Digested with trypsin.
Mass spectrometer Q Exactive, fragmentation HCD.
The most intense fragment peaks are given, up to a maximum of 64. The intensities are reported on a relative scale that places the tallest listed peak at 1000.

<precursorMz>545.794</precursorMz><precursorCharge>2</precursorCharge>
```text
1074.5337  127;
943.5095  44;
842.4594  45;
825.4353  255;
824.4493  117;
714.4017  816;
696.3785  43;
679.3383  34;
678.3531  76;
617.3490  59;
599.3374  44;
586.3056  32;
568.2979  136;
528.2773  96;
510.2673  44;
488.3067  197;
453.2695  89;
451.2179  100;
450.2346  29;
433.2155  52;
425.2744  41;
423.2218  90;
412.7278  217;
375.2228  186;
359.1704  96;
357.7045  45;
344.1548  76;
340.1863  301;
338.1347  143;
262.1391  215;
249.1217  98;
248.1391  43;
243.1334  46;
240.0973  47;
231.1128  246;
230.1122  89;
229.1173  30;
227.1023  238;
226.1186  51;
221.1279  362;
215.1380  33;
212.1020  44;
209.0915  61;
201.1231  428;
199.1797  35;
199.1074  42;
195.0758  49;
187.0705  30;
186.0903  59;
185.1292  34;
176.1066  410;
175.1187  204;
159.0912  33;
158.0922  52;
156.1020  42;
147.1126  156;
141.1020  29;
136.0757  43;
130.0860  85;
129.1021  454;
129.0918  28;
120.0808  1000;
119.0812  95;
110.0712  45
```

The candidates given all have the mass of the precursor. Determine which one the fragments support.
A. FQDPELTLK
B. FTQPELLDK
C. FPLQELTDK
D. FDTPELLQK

FTQPELLDK, choice B.

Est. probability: 99%
Annotated peaks:
| m/z | ion |
|---|---|
| 120.0808 | imm(F) |
| 129.1021 | y1-H2O |
| 130.0860 | y1-NH3 |
| 147.1126 | y1 |
| 199.1074 | int(PE-CO) |
| 201.1231 | int(LD-CO) |
| 209.0915 | int(PE-H2O) |
| 212.1020 | int(TQ-H2O) |
| 215.1380 | int(EL-CO) |
| 221.1279 | a2 |
| 226.1186 | int(QP) |
| 227.1023 | int(PE) |
| 229.1173 | int(LD) |
| 230.1122 | int(TQ) |
| 231.1128 | b2-H2O |
| 243.1334 | int(EL) |
| 249.1217 | b2 |
| 262.1391 | y2 |
| 340.1863 | int(PEL) |
| 357.7045 | y6 2+ |
| 359.1704 | b3-H2O |
| 375.2228 | y3 |
| 412.7278 | y7-H2O 2+ |
| 453.2695 | int(PELL) |
| 488.3067 | y4 |
| 568.2979 | int(PELLD) |
| 599.3374 | y5-H2O |
| 617.3490 | y5 |
| 714.4017 | y6 |
| 824.4493 | y7-H2O |
| 825.4353 | y7-NH3 |
| 842.4594 | y7 |
| 943.5095 | y8 |